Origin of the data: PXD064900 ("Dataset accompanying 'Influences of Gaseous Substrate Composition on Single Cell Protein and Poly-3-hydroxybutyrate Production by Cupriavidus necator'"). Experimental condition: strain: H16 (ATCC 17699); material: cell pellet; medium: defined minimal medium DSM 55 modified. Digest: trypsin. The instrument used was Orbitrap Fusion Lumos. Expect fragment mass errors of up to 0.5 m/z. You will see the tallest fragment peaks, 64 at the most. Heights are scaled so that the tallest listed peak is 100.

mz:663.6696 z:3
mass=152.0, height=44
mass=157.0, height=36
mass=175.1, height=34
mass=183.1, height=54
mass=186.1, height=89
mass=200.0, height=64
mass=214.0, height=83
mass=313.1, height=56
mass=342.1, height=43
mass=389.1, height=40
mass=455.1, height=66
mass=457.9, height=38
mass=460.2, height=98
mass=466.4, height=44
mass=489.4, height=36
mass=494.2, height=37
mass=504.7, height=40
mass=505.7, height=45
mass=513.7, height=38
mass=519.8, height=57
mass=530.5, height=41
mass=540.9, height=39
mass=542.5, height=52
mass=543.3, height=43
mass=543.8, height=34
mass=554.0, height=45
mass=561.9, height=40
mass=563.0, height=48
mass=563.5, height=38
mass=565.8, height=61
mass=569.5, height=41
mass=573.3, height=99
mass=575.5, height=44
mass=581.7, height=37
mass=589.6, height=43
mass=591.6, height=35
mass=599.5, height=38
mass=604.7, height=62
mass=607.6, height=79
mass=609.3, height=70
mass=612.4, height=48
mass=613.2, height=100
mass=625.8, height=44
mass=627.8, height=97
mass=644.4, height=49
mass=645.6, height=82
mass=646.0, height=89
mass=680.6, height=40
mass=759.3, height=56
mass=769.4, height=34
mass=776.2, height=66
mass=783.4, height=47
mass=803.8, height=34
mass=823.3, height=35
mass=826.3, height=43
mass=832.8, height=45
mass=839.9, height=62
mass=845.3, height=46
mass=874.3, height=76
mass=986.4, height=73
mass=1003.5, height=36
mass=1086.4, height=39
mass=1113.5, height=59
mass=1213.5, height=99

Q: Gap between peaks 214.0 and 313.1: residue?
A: The observed gap, 99.1, agrees with the residue mass of valine (V), 99.1.

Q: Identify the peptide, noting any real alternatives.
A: NVVYGDGAPLEDDALATIR (almost certain, 99%)

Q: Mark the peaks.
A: 175.1 [y1+], 186.1 [a2+], 214.0 [b2+], 313.1 [b3+], 389.1 [y3+], 460.2 [y4+], 573.3 [y5+], 607.6 [y11++], 644.4 [y6+], 759.3 [y7+], 776.2 [b8+], 874.3 [y8+], 986.4 [b10+], 1003.5 [y9+], 1213.5 [y11+]

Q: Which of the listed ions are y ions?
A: y1, y3, y4, y5, y6, y7, y8, y9 and y11.